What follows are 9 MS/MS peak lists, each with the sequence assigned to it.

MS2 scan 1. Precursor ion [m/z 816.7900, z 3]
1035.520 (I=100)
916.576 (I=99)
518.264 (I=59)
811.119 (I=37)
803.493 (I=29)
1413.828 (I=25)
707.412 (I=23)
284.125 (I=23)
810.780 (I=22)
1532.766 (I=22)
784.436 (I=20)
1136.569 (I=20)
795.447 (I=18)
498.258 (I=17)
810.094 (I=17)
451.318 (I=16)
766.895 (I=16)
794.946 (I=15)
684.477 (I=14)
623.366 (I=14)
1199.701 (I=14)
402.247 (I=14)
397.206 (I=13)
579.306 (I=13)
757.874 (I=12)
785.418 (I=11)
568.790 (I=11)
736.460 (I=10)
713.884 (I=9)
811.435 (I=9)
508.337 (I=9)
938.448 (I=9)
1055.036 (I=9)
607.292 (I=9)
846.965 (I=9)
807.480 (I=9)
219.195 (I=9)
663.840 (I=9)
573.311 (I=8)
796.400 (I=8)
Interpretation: (+304.21)-LSLQGIPADLTPTYTAVNNR
Probability: 90%
Peak assignments:
- 573.311: y5
- 1035.520: y9
- 518.264: y9++
- 1136.569: y10
- 568.790: y10++
- 1532.766: y14
- 766.895: y14++
- 803.493: b5
- 916.576: b6
- 1199.701: b9
- 1413.828: b11
- 810.780: parent-H2O+++
- 284.125: PAD internal
- 397.206: IPAD internal
- 498.258: PADLT internal
- 811.119: parent-H2O+++ 13C

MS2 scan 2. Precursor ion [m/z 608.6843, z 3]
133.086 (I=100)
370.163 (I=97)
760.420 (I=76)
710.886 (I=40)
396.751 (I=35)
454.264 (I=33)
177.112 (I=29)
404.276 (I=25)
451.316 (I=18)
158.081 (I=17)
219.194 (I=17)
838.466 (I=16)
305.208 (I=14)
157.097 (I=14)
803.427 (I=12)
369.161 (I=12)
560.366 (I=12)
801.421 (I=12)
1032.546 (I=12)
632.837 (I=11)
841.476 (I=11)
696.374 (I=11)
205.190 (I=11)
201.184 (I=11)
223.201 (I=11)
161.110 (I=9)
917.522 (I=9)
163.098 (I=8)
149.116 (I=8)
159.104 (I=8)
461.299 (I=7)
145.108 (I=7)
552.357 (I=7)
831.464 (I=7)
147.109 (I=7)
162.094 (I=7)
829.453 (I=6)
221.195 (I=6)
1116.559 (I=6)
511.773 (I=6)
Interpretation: (+304.21)-VGVIEDDANRK(+304.21)
Probability: 99%
Peak assignments:
- 451.316: y1
- 396.751: y4++
- 454.264: y5++
- 511.773: y6++
- 632.837: y8++
- 710.886: y10++
- 404.276: b1
- 461.299: b2
- 560.366: b3
- 917.522: b6
- 1032.546: b7
- 305.208: intact tag

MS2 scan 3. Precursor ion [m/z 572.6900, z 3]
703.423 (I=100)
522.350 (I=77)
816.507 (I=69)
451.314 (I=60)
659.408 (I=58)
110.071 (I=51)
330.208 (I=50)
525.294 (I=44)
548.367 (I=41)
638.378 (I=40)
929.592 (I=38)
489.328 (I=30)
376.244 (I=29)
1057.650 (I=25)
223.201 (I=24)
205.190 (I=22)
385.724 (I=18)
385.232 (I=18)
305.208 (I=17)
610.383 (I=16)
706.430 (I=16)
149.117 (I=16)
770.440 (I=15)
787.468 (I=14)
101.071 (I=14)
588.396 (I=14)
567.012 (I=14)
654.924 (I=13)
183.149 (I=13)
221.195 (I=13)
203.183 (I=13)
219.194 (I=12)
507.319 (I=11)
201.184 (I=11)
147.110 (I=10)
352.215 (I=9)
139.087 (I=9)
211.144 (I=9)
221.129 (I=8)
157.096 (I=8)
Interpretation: (+304.21)-ALVDLLQHAK(+304.21)
Probability: 99%
Peak assignments:
- 451.314: y1
- 522.350: y2
- 659.408: y3
- 330.208: y3++
- 787.468: y4
- 507.319: y6++
- 376.244: b1
- 489.328: b2
- 588.396: b3
- 703.423: b4
- 816.507: b5
- 929.592: b6
- 1057.650: b7
- 770.440: y4-NH3
- 385.724: y4-NH3++
- 567.012: parent-NH3+++
- 101.071: immonium Q
- 110.071: immonium H
- 305.208: intact tag

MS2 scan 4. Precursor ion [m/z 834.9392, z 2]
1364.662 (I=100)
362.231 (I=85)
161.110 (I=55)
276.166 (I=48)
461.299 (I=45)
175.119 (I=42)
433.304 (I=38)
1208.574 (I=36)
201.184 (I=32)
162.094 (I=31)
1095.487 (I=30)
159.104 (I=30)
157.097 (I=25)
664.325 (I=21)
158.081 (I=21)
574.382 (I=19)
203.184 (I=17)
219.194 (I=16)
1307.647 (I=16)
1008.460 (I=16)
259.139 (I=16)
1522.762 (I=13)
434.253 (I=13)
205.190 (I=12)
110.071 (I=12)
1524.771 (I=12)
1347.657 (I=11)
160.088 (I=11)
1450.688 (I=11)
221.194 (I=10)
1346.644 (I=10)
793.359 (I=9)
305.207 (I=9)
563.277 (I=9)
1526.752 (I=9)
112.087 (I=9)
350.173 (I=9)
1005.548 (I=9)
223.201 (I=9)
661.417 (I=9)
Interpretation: (+304.21)-GVLSSQETASETR
Probability: 99%
Peak assignments:
- 175.119: y1
- 276.166: y2
- 563.277: y5
- 664.325: y6
- 793.359: y7
- 1008.460: y9
- 1095.487: y10
- 1208.574: y11
- 1307.647: y12
- 362.231: b1
- 461.299: b2
- 574.382: b3
- 661.417: b4
- 1005.548: b7
- 259.139: y2-NH3
- 433.304: a2
- 112.087: immonium R-NH3

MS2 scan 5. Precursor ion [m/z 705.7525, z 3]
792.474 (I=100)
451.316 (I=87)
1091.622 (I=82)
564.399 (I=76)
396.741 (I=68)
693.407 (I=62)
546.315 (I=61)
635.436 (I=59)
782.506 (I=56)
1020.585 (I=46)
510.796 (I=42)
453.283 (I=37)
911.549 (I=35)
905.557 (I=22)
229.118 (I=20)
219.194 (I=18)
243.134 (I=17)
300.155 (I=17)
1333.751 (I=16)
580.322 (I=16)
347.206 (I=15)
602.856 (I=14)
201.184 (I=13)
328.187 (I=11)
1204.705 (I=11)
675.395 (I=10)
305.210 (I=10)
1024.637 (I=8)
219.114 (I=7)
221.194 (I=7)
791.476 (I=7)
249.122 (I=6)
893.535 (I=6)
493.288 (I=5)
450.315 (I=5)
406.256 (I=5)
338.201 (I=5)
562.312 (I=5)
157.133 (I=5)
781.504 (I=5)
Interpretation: (+304.21)-TSSLVIDALEFALK(+304.21)
Probability: 99%
Peak assignments:
- 451.316: y1
- 564.399: y2
- 635.436: y3
- 782.506: y4
- 911.549: y5
- 1024.637: y6
- 406.256: b1
- 493.288: b2
- 580.322: b3
- 693.407: b4
- 792.474: b5
- 905.557: b6
- 1020.585: b7
- 1091.622: b8
- 1204.705: b9
- 1333.751: b10
- 893.535: y5-H2O
- 562.312: b3-H2O
- 675.395: b4-H2O
- 219.114: FA internal
- 229.118: ID internal
- 243.134: LE internal
- 300.155: IDA internal
- 328.187: VID internal
- 305.210: intact tag

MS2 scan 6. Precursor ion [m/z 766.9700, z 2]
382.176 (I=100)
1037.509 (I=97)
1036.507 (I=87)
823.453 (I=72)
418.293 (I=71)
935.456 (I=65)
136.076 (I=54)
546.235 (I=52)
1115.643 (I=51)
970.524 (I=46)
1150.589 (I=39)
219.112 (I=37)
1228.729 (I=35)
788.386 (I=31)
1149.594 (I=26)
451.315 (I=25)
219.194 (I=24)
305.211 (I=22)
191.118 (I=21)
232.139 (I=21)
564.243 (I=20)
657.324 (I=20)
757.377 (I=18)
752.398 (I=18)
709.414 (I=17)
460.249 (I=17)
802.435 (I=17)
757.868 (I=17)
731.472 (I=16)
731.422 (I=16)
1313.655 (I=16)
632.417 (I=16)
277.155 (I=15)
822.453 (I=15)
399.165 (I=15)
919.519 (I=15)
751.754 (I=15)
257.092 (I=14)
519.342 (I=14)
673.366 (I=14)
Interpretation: (+304.21)-LTLVAVTEGGLR
Probability: 90%
Peak assignments:
- 802.435: y8
- 1115.643: y11
- 418.293: b1
- 519.342: b2
- 632.417: b3
- 305.211: intact tag

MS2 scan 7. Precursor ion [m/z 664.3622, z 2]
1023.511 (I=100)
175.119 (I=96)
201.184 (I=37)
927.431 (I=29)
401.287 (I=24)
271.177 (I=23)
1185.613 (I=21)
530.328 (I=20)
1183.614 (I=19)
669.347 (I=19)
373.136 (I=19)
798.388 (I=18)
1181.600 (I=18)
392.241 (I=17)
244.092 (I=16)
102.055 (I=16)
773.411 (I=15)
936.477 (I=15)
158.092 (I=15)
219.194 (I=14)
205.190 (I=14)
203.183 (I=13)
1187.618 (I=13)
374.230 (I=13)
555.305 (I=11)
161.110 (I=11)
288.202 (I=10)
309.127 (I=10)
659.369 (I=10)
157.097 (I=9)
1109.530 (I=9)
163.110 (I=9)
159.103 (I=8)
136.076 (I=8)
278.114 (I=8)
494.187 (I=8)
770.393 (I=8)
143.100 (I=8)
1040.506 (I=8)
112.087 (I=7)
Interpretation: (+304.21)-SYNEELLR
Probability: 99%
Peak assignments:
- 175.119: y1
- 288.202: y2
- 401.287: y3
- 530.328: y4
- 659.369: y5
- 773.411: y6
- 936.477: y7
- 392.241: b1
- 555.305: b2
- 669.347: b3
- 798.388: b4
- 927.431: b5
- 1040.506: b6
- 158.092: y1-NH3
- 271.177: y2-NH3
- 770.393: a4
- 244.092: NE internal
- 278.114: YN internal
- 373.136: NEE internal
- 102.055: immonium E
- 112.087: immonium R-NH3
- 136.076: immonium Y

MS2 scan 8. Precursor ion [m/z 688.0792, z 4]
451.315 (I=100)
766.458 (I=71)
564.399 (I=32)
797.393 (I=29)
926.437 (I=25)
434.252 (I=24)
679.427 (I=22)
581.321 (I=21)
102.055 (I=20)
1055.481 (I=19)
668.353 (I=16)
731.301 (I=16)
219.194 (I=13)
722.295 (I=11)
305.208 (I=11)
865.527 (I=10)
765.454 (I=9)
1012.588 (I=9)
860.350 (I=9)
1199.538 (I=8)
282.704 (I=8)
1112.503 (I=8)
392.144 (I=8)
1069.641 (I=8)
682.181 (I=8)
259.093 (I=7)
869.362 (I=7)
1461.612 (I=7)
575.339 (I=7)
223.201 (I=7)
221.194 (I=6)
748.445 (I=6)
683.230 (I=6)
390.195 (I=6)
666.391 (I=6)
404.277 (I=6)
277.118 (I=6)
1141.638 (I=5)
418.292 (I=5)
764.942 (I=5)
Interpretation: (+304.21)-EFSEEEGSM(+15.99)DFEFVSDIK(+304.21)
Probability: 99%
Peak assignments:
- 451.315: y1
- 564.399: y2
- 282.704: y2++
- 679.427: y3
- 766.458: y4
- 865.527: y5
- 1012.588: y6
- 1141.638: y7
- 434.252: b1
- 581.321: b2
- 668.353: b3
- 797.393: b4
- 926.437: b5
- 1055.481: b6
- 1112.503: b7
- 1199.538: b8
- 748.445: y4-H2O
- 259.093: EE internal
- 277.118: FE internal
- 392.144: DFE internal
- 102.055: immonium E

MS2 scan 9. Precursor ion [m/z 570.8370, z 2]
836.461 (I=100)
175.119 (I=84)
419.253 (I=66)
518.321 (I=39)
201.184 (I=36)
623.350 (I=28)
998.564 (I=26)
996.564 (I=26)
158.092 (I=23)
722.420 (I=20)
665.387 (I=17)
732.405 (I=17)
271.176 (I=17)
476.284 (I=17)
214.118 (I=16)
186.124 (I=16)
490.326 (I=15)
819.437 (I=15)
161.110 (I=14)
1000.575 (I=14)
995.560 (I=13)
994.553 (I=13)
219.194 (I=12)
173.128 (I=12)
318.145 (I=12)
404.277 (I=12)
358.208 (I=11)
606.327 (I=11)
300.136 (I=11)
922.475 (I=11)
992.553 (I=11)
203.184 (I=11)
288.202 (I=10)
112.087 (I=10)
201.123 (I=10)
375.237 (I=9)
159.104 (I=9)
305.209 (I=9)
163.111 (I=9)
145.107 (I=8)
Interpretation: (+304.21)-NVFTSLR
Probability: 99%
Peak assignments:
- 175.119: y1
- 288.202: y2
- 375.237: y3
- 476.284: y4
- 623.350: y5
- 722.420: y6
- 419.253: b1
- 518.321: b2
- 665.387: b3
- 158.092: y1-NH3
- 271.176: y2-NH3
- 358.208: y3-NH3
- 606.327: y5-NH3
- 836.461: b5-NH3
- 490.326: a2
- 173.128: SL-CO internal
- 201.123: SL internal
- 112.087: immonium R-NH3

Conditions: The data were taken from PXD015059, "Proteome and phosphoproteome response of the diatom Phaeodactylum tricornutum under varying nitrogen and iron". Origin (species): Phaeodactylum tricornutum. The protein sample was treated with trypsin for digestion. The data come from LTQ Orbitrap Velos.